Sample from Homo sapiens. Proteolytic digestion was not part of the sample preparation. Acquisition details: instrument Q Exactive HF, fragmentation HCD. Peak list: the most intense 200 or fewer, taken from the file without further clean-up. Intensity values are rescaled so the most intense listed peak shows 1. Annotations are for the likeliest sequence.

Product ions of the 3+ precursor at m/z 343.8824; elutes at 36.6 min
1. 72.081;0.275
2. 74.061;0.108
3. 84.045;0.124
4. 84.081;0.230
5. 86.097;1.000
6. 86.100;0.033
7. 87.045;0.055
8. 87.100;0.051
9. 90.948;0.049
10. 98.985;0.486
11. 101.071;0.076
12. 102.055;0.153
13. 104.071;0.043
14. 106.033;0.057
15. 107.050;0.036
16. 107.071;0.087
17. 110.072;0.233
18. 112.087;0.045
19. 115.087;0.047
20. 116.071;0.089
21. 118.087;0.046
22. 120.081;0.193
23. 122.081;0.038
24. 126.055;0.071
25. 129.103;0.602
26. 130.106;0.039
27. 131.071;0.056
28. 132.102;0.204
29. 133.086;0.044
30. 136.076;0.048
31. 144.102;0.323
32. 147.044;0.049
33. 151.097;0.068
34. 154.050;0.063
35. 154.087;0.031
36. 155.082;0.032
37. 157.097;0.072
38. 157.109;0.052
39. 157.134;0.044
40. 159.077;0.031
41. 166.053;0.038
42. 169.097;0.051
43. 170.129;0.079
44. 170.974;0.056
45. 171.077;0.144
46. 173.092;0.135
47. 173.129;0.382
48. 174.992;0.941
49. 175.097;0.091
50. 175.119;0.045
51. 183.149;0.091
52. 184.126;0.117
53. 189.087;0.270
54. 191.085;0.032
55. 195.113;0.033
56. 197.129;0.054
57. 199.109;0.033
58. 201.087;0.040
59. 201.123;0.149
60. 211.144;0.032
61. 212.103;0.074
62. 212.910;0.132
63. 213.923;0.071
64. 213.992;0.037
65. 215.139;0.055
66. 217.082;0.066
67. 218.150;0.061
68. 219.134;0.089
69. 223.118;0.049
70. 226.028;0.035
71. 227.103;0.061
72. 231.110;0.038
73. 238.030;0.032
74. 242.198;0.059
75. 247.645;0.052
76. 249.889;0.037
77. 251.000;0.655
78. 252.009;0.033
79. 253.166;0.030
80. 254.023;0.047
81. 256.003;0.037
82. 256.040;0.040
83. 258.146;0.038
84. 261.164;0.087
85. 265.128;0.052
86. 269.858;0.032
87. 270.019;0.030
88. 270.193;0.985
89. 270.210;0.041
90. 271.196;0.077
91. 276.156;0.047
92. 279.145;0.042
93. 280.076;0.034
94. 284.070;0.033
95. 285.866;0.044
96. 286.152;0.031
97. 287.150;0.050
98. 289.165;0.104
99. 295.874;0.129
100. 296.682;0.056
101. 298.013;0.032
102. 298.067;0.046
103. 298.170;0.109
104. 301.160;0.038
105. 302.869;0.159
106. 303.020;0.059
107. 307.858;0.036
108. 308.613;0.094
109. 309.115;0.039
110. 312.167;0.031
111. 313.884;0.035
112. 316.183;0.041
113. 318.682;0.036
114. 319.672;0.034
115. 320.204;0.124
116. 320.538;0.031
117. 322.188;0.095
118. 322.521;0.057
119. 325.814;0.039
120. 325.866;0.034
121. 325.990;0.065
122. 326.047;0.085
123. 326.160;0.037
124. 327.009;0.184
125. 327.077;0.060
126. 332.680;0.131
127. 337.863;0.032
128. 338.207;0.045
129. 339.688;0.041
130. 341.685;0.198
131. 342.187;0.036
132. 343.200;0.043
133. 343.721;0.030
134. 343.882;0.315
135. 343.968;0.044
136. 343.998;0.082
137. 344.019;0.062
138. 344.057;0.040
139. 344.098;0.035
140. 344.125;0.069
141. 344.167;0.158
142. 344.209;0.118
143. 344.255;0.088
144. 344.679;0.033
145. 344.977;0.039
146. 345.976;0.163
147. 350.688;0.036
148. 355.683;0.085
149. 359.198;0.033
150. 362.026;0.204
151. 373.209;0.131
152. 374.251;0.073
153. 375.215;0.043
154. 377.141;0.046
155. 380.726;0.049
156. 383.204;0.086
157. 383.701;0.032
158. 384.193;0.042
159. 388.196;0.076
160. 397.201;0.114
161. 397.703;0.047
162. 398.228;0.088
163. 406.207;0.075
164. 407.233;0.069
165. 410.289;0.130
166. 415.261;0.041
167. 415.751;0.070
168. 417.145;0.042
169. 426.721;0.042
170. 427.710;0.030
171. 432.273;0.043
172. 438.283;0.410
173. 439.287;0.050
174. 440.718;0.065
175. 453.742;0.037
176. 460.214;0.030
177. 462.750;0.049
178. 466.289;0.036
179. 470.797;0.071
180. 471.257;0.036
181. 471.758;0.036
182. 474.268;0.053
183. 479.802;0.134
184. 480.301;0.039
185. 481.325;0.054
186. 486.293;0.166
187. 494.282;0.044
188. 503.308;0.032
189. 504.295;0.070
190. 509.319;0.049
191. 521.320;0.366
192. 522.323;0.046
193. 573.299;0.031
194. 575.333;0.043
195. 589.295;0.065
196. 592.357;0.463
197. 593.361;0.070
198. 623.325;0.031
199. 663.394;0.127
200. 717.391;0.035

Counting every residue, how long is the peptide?
Number of residues: 9.

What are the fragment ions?
218.150 → y2
374.251 → y3
521.320 → y4
261.164 → y4^2
592.357 → y5
296.682 → y5^2
663.394 → y6
380.726 → y7^2
270.193 → b2
184.126 → b3^2
438.283 → b4
509.319 → b5
470.797 → b8^2
201.123 → y2-NH3
503.308 → y4-H2O
504.295 → y4-NH3
575.333 → y5-NH3
253.166 → b2-NH3
175.119 → b3-H2O^2
242.198 → a2
410.289 → a4
481.325 → a5
338.207 → p-NH3^3
343.882 → p^3
375.215 → AFR internal
432.273 → FRK internal
84.081 → immonium K-NH3
86.097 → immonium L/I
112.087 → immonium R-NH3
120.081 → immonium F
87.100 → immonium L/I isotope
271.196 → b2 isotope
439.287 → b4 isotope
522.323 → y4 isotope
593.361 → y5 isotope

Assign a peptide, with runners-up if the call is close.
RLPAAFRKA (0.99)